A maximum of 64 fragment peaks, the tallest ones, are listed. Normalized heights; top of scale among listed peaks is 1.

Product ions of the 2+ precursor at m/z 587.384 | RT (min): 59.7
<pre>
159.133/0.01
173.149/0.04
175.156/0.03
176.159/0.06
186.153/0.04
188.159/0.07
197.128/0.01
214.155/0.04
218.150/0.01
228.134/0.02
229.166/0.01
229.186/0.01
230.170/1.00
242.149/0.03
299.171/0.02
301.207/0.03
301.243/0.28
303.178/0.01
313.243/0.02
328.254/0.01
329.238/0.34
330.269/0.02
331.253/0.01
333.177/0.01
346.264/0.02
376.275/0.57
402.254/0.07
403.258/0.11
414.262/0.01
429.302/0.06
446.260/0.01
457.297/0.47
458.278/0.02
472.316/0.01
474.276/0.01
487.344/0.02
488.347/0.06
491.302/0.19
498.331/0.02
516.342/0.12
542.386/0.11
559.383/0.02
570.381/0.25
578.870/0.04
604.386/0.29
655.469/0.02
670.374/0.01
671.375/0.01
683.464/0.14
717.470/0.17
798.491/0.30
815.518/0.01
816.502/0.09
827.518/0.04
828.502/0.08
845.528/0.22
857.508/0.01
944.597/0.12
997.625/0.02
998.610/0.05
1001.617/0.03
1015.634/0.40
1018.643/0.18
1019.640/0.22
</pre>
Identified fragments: 376.275 y1 | 491.302 y2 | 604.386 y3 | 717.470 y4 | 301.207 b1 | 457.297 b3 | 570.381 b4 | 683.464 b5 | 798.491 b6 | 474.276 y2-NH3 | 429.302 a3 | 542.386 a4 | 655.469 a5 | 578.870 p-NH3++ | 230.170 tag ion
Assignment: (+229.16)-AGVILDK(+229.16)
Probability: 0.70
Other possibilities: (+229.16)-AGIVLDK(+229.16) (0.05)
Measured neutral mass: 1172.753 Da

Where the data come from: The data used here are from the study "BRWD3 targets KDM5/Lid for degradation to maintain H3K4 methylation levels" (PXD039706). Source species: Drosophila melanogaster. Recorded for this sample: material: embryos; time: 18-24 h after egg laying; extract: anti-HA immunoprecipitation; mixed conditions: BRWD3-HA IP and Oregon-R control IP, 3 replicates each. Proteins were subjected to digestion with trypsin. Peptides were fragmented with HCD and the spectra were recorded on Orbitrap Fusion.